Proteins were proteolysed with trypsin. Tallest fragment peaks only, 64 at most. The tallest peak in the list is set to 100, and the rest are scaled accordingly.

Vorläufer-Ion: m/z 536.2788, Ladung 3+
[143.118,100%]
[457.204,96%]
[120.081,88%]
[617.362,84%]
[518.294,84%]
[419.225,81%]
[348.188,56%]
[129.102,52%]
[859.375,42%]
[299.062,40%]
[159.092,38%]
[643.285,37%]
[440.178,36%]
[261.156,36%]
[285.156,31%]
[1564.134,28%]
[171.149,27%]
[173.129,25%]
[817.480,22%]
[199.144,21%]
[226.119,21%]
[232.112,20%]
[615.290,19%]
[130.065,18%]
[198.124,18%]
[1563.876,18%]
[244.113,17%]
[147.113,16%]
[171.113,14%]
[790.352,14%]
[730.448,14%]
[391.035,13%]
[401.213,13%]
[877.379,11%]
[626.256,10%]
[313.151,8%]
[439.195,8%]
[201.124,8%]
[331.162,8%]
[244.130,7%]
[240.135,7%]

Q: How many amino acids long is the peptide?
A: A total of 14 residues.

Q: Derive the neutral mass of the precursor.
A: It is 1605.815 Da, since (m/z − 1.00728) × 3 gives that value.

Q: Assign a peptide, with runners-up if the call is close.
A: [+57.0215]-LNGDWFSIVVASNK
Conf.: 0.90

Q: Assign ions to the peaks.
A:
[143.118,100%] [a1]
[457.204,96%] [b4]
[120.081,88%] [imm(F)]
[617.362,84%] [y6]
[518.294,84%] [y5]
[419.225,81%] [y4]
[348.188,56%] [y3]
[129.102,52%] [y1-H2O]
[859.375,42%] [b7-H2O]
[299.062,40%] [none]
[159.092,38%] [imm(W)]
[643.285,37%] [b5]
[440.178,36%] [b4-NH3]
[261.156,36%] [y2]
[285.156,31%] [b2]
[1564.134,28%] [none]
[171.149,27%] [int. VV-CO]
[173.129,25%] [int. SI-CO]
[817.480,22%] [y8]
[199.144,21%] [int. VV]
[226.119,21%] [none]
[232.112,20%] [none]
[615.290,19%] [a5]
[130.065,18%] [none]
[198.124,18%] [none]
[1563.876,18%] [none]
[244.113,17%] [none]
[147.113,16%] [y1]
[171.113,14%] [b1]
[790.352,14%] [b6]
[730.448,14%] [y7]
[391.035,13%] [none]
[401.213,13%] [y4-H2O]
[877.379,11%] [b7]
[626.256,10%] [b5-NH3]
[313.151,8%] [none]
[439.195,8%] [b4-H2O]
[201.124,8%] [int. SI]
[331.162,8%] [y3-NH3]
[244.130,7%] [y2-NH3]
[240.135,7%] [none]

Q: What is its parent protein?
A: Major urinary protein (P02761), residues 34 to 47 (shared; other genes: 8).